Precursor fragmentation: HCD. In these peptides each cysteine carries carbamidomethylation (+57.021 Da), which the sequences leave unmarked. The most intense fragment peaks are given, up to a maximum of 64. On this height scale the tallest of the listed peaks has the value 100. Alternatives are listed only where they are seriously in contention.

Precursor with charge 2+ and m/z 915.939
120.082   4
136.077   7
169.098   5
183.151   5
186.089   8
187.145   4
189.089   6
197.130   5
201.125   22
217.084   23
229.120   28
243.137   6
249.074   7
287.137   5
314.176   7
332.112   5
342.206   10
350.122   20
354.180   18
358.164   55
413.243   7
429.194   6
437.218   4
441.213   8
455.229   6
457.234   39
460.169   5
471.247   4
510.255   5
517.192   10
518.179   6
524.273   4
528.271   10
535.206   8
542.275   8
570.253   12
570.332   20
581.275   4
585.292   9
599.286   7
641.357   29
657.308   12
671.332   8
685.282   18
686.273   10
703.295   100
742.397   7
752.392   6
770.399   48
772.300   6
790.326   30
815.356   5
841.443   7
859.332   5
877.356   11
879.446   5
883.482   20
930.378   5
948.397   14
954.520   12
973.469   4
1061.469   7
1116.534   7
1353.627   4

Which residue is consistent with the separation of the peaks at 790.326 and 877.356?
Here the gap is 87.030, a match for serine (S) with its residue mass of 87.032.

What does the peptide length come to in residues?
A total of 18 residues.

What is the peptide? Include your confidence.
DLEVLAEIASSPAGQTDD [near certain, 98%]

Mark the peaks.
PA internal at 169.098, GQ internal at 186.089, TD-28 internal at 189.089, a2 at 201.125, TD internal at 217.084, b2 at 229.120, LE internal at 243.137, y2 at 249.074, GQT internal at 287.137, LAE internal at 314.176, y3-18 at 332.112, LEV internal at 342.206, y3 at 350.122, PAGQ internal at 354.180, b3 at 358.164, EVLA internal at 413.243, PAGQT internal at 455.229, b4 at 457.234, y4-18 at 460.169, y5-18 at 517.192, y5-17 at 518.179, y5 at 535.206, PAGQTD internal at 570.253, b6 at 641.357, y7-18 at 685.282, y7-17 at 686.273, y7 at 703.295, b7-18 at 752.392, b7 at 770.399, y8 at 790.326, y9 at 877.356, b8 at 883.482, y10-18 at 930.378, y10 at 948.397, b9 at 954.520